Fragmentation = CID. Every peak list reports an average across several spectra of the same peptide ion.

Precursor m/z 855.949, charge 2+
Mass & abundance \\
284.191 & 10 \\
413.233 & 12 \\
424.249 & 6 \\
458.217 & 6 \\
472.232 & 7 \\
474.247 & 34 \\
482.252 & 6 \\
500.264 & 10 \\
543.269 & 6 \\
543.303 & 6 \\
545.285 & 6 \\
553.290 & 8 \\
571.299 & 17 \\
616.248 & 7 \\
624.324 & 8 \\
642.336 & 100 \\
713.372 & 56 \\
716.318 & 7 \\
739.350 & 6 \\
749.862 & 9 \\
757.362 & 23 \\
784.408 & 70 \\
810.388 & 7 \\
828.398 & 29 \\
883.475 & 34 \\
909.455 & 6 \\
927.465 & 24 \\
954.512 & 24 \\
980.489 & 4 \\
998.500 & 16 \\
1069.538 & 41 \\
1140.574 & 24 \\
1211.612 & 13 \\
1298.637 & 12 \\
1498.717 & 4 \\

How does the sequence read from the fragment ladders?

The precursor ion at m/z 855.949 carries charge 2+, so its neutral mass is 1709.883 Da.

y series (read from the C-terminus; start 19.018, water plus a proton):
y? 474.247: +455.229 = a gap (residues unknown)
y? 545.285: +71.038 = A
y? 713.372: +168.087 = a gap (could be A + P, in either order)
y? 784.408: +71.036 = A
y? 883.475: +99.067 = V
y? 954.512: +71.037 = A
y? 1140.574: +186.062 = a gap (could be W, or A + D, or E + G, in either order)
y? 1211.612: +71.038 = A
y? 1298.637: +87.025 = S
y? 1498.717: +200.080 = a gap (could be A + E, or C + P, in either order)
From the last y ion to the whole peptide (MH+): 212.17 = a gap (residues unknown)

b series from the N-terminal end, starting value H+ (1.007):
b? 284.191: +283.184 = a gap (residues unknown)
b? 413.233: +129.042 = E
b? 500.264: +87.031 = S
b? 571.299: +71.035 = A
b? 642.336: +71.037 = A
b? 757.362: +115.026 = D
b? 828.398: +71.036 = A
b? 927.465: +99.067 = V
b? 998.500: +71.035 = A
b? 1069.538: +71.038 = A

Between the cleavages of b 284.191 and y 1498.717, by the precursor mass: 71.01 = A
Between the cleavages of b 1069.538 and y 545.285, by the precursor mass: 97.07 = P

These singly charged ions give only part of the sequence: <gap 212.17>AESAADAVAAPA<gap 455.229>.

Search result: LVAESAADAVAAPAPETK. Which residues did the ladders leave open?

212.17 Da is LV, whose residues add up to 212.152.
455.229 Da is PETK, whose residues add up to 455.238.
Its calculated mass is 1709.884 Da, and the precursor gives 1709.883.

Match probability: 99%
Assignments: b3+ 284.191 | b4+ 413.233 | y4+ 474.247 | b5-H2O+ 482.252 | b5+ 500.264 | a6+ 543.303 | y5+ 545.285 | b6-H2O+ 553.290 | b6+ 571.299 | b7-H2O+ 624.324 | b7+ 642.336 | y7+ 713.372 | b8-H2O+ 739.350 | y16++ 749.862 | b8+ 757.362 | y8+ 784.408 | b9-H2O+ 810.388 | b9+ 828.398 | y9+ 883.475 | b10-H2O+ 909.455 | b10+ 927.465 | y10+ 954.512 | b11-H2O+ 980.489 | b11+ 998.500 | b12+ 1069.538 | y12+ 1140.574 | y13+ 1211.612 | y14+ 1298.637 | y16+ 1498.717